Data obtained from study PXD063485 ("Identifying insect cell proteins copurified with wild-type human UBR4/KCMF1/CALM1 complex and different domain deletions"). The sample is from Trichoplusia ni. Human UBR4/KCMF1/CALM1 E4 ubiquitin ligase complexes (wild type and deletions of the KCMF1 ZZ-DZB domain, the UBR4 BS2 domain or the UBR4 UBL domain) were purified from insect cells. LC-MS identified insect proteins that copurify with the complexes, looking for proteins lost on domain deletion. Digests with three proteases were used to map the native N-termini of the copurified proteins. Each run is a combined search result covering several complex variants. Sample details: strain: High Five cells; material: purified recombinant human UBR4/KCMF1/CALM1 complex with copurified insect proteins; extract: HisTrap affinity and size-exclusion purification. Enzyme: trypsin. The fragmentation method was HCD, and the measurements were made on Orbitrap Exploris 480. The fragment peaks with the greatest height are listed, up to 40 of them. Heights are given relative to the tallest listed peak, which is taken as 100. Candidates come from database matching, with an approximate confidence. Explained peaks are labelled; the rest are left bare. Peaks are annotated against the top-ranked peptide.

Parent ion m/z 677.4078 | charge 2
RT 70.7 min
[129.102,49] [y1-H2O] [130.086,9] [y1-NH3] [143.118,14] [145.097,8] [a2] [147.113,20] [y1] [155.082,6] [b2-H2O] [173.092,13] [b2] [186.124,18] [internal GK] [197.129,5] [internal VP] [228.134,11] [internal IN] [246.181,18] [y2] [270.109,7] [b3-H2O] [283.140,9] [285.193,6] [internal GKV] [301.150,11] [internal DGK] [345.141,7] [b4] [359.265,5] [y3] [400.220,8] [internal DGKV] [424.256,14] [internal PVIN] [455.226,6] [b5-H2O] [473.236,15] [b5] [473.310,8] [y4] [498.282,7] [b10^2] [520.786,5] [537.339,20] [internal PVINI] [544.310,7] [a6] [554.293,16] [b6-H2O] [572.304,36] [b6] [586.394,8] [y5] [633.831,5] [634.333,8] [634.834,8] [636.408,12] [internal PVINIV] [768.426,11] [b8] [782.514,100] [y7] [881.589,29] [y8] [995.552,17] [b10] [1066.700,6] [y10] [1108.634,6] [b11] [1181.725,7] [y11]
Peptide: ATDGKVPVINIVK
Confidence in the match: 99%
Runners-up: n/a
Elemental formula: C61H108N16O18
Organism: Trichoplusia ni
Order not fixed by the main ion series: A1-T2, P7-V8